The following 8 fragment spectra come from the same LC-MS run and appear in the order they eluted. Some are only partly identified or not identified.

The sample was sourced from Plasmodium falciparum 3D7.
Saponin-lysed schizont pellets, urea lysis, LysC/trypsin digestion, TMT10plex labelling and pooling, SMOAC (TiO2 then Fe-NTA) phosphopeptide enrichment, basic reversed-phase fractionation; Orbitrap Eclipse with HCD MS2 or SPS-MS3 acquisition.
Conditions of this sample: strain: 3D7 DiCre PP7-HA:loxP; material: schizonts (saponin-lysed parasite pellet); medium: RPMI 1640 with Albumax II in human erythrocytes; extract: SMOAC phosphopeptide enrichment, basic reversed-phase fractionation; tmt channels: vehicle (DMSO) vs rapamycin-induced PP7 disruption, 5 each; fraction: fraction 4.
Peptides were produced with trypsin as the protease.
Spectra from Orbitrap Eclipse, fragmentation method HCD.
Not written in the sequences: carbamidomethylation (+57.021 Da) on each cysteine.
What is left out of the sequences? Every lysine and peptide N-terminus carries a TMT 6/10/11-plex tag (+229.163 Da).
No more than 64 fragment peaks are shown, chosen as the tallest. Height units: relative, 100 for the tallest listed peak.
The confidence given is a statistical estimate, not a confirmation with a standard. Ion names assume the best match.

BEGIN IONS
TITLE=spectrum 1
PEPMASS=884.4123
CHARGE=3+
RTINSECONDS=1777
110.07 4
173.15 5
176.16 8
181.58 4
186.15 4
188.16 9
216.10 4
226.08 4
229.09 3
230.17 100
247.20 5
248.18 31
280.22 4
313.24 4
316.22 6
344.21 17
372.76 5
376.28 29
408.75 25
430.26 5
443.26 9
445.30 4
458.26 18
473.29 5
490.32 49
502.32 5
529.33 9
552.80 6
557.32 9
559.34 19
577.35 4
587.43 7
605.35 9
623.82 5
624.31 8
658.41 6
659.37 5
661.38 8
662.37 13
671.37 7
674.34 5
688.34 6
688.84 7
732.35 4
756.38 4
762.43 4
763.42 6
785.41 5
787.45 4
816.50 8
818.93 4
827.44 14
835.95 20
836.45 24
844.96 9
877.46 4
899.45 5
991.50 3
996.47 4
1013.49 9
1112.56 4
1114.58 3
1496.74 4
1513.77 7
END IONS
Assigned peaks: y1 +K = 376.28, y2 +N = 490.32, y4 +GN = 661.38, y5 +T = 762.43, b1 +K = 587.43, b3 +ND = 816.50, b3++ = 408.75, y2-NH3 = 473.29, b4-H3PO4++ = 443.26, b7-H3PO4++ = 623.82, b8-H3PO4++ = 688.34, whole tag = 230.17, b8-H3PO4++ iso1 = 688.84
Top hit: KNDS(+79.97)SCNESTNNTGNNK
Match confidence: fairly high
Next best: KNDSS(+79.97)CNESTNNTGNNK (very low)
The doubt is over which residue is modified.

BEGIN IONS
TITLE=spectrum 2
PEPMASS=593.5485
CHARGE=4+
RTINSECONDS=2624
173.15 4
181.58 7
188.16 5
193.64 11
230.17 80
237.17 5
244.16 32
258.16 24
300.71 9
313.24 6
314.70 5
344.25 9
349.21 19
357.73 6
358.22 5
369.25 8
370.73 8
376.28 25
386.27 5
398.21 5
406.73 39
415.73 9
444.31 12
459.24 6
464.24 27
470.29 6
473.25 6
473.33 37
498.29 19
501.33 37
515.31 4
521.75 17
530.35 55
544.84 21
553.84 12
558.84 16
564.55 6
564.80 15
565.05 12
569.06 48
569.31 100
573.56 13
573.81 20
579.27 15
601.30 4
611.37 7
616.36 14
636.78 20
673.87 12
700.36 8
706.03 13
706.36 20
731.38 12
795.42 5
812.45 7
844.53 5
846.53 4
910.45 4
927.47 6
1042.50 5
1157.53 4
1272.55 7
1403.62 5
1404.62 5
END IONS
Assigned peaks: y1 +K = 376.28, y2 +P = 473.33, y2++ = 237.17, y3 +G = 530.35, y4++ +K = 444.31, y5++ +N = 501.33, y6++ +D = 558.84, y7++ +D = 616.36, y8++ +D = 673.87, y9++ +D = 731.38, b1 +R = 386.27, b1++ = 193.64, b2 +E = 515.31, b2++ = 258.16, b3++ +I = 314.70, b2-NH3 = 498.29, b3-NH3 = 611.37, b4-H3PO4++ = 349.21, b5-H3PO4 = 812.45, b5-H3PO4++ = 406.73, b6-H3PO4 = 927.47, b6-H3PO4++ = 464.24, b7-H3PO4 = 1042.50, b7-H3PO4++ = 521.75, b8-H3PO4 = 1157.53, b8-H3PO4++ = 579.27, b9-H3PO4 = 1272.55, b9-H3PO4++ = 636.78, parent-H3PO4++++ = 569.06, whole tag = 230.17, parent-H3PO4++++ iso1 = 569.31
Top hit: REIS(+79.97)DDDDDNKGPK
Match confidence: high

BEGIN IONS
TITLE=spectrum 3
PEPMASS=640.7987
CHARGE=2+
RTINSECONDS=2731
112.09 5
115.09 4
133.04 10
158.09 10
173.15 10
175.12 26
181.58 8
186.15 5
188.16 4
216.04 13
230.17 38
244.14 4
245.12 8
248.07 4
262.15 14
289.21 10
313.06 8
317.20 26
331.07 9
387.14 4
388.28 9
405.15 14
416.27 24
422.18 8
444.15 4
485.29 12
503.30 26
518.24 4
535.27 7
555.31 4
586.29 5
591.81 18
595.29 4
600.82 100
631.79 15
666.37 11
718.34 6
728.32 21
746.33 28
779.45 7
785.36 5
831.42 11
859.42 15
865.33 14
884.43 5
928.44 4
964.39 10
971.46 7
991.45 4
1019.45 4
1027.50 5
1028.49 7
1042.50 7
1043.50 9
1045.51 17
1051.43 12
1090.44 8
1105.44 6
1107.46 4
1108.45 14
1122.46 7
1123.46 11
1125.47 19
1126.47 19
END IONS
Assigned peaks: y1 +R = 175.12, y2 +S = 262.15, y3 +C = 422.18, y4 +I = 535.27, y6 +SY(+79.97) = 865.33, y7 +V = 964.39, b1 +S = 317.20, b2 +V = 416.27, b3 +S = 503.30, b4 +Y(+79.97) = 746.33, b5 +I = 859.42, b6 +C = 1019.45, y1-NH3 = 158.09, y2-H2O = 244.14, y2-NH3 = 245.12, y3-NH3 = 405.15, y4-NH3 = 518.24, b3-H2O = 485.29, b4-H2O = 728.32, a1 = 289.21, a2 = 388.28, a4 = 718.34, a5 = 831.42, a6 = 991.45, parent-H3PO4++ = 591.81, parent-H2O++ = 631.79, internal CS = 248.07, internal SY(+79.97)-H2O = 313.06, internal SY(+79.97) = 331.07, internal SY(+79.97)I = 444.15, R-NH3 immonium = 112.09, C(cam) immonium = 133.04, Y(ph) immonium = 216.04, whole tag = 230.17
Top hit: SVSY(+79.97)ICSR
Match confidence: high

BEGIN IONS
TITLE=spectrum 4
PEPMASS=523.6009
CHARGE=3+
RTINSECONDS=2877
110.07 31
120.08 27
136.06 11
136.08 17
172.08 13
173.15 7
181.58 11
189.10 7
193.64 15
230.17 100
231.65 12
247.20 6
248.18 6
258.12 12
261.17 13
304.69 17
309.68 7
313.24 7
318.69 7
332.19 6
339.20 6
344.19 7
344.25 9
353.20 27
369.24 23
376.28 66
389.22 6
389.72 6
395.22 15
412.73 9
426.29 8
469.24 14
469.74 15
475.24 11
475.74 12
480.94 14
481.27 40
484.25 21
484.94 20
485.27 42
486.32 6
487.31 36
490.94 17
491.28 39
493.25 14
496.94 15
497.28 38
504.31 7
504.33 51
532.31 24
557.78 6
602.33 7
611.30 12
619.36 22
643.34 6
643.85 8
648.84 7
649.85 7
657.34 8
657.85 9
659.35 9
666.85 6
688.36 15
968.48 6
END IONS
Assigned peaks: y1 +K = 376.28, y2 +Q = 504.33, y3 +D = 619.36, b1++ +R = 193.64, y2-H2O = 486.32, y2-NH3 = 487.31, y3-NH3 = 602.33, b2-NH3 = 532.31, b3-H3PO4++ = 309.68, b4-H3PO4++ = 353.20, b6-H3PO4++ = 484.25, parent-H3PO4+++ = 490.94, F immonium = 120.08, Y immonium = 136.08, whole tag = 230.17
Top hit: RYS(+79.97)SFDQK
Match confidence: low
Next best: RYSS(+79.97)FDQK (very low)
The doubt is over which residue is modified.

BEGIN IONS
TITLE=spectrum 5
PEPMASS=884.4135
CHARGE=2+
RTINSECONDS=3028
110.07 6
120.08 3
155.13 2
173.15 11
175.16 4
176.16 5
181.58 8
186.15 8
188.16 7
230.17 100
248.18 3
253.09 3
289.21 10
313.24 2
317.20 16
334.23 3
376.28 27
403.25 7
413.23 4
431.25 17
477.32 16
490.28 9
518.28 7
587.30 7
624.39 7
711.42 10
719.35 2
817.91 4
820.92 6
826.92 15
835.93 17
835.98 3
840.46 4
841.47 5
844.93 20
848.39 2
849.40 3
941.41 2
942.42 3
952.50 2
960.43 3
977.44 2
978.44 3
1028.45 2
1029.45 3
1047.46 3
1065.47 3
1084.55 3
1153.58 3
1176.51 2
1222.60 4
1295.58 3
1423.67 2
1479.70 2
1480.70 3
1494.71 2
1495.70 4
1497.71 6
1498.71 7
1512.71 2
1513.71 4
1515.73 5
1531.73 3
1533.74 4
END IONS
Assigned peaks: y1 +K = 376.28, y2 +T = 477.32, y3 +F = 624.39, b1 +S = 317.20, b2 +N = 431.25, b3 +S = 518.28, b5 +SN = 719.35, b6 +E = 848.39, b7 +E = 977.44, b2-H2O = 413.23, b4-H2O = 587.30, a1 = 289.21, a2 = 403.25, a3 = 490.28, F immonium = 120.08, whole tag = 230.17
Top hit: SNSSNEES(+79.97)FTK
Match confidence: medium
Next best: SNSS(+79.97)NEESFTK (very low)
The doubt is over which residue is modified.

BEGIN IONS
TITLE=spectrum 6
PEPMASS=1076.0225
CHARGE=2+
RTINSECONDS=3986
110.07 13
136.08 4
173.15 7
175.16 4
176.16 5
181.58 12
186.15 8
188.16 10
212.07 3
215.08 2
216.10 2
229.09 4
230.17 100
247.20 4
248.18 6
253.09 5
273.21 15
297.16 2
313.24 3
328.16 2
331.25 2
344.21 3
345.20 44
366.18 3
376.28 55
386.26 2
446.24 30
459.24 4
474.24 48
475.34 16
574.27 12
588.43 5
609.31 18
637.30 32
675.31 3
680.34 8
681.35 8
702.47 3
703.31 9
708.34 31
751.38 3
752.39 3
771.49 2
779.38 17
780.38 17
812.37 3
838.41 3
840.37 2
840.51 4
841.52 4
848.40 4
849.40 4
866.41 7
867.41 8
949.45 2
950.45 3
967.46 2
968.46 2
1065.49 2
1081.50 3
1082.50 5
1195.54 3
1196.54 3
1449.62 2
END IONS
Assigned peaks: y1 +K = 376.28, y2 +V = 475.34, y3 +L = 588.43, y4 +N = 702.47, b1 +D = 345.20, b2 +E = 474.24, b3 +Y = 637.30, b4 +A = 708.34, b5 +A = 779.38, b6 +S = 866.41, b7 +T = 967.46, b8 +N = 1081.50, b9 +N = 1195.54, y5-H3PO4 = 771.49, b6-H2O = 848.40, b7-H2O = 949.45, a2 = 446.24, a3 = 609.31, a4 = 680.34, a5 = 751.38, a6 = 838.41, internal TN = 216.10, internal NN = 229.09, Y immonium = 136.08, whole tag = 230.17, b6 iso1 = 867.41, b7 iso1 = 968.46, b9 iso1 = 1196.54
Top hit: DEYAASTNNSS(+79.97)NLVK
Match confidence: medium
Next best: DEYAASTNNS(+79.97)SNLVK (very low)
The doubt is over which residue is modified.

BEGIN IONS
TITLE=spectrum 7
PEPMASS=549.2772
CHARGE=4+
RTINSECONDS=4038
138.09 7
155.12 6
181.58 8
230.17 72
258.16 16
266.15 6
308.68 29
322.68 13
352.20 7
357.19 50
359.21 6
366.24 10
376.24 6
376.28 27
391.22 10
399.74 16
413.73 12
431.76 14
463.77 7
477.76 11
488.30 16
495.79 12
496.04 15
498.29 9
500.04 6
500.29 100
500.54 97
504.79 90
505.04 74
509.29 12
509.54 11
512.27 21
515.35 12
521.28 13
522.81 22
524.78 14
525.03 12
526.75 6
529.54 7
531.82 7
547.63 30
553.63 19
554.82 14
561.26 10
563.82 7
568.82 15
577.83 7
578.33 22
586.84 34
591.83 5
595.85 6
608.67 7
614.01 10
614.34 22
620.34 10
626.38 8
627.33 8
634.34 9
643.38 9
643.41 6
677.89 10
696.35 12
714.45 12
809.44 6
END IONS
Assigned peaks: y1 +K = 376.28, y4++ +AQR = 366.24, y5++ +M = 431.76, y6++ +I = 488.30, b1 +E = 359.21, b2++ +R = 258.16, b3++ +E = 322.68, b6++ +S(+79.97)IQ = 526.75, y2-NH3 = 515.35, y3-NH3 = 643.41, y4-NH3 = 714.45, y7-H3PO4++ = 522.81, y8-H3PO4++ = 586.84, y9-H3PO4++ = 643.38, b2-NH3 = 498.29, b3-NH3 = 627.33, b4-H3PO4++ = 357.19, b5-H3PO4++ = 413.73, b6-H3PO4++ = 477.76, b7-H3PO4++ = 561.26, parent-H3PO4++++ = 524.78, whole tag = 230.17, parent-H3PO4++++ iso1 = 525.03
Top hit: ERES(+79.97)IQS(+79.97)IMAQRK
Match confidence: high

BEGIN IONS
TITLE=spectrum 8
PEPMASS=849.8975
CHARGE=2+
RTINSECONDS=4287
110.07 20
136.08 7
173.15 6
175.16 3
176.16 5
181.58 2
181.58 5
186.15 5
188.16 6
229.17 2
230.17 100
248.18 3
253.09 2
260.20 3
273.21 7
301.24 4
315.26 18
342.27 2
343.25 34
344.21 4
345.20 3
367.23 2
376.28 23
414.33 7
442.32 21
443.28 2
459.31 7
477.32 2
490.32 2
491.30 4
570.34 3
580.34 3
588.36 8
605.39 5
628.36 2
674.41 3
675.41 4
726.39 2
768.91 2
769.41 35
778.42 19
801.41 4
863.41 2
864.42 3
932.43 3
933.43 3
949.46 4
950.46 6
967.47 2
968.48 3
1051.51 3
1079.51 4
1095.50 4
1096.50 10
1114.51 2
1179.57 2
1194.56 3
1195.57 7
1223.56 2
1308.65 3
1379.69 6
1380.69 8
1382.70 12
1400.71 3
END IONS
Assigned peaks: y1 +K = 376.28, b1 +L = 343.25, b2 +V = 442.32, b3 +Y = 605.39, y2-CH4SO = 459.31, y3-CH4SO = 588.36, y5-CH4SO = 863.41, b4-H3PO4 = 674.41, b6-H3PO4 = 949.46, a1 = 315.26, a2 = 414.33, Y immonium = 136.08, whole tag = 230.17
Top hit: LVYS(+79.97)CDEM(+15.99)K
Match confidence: high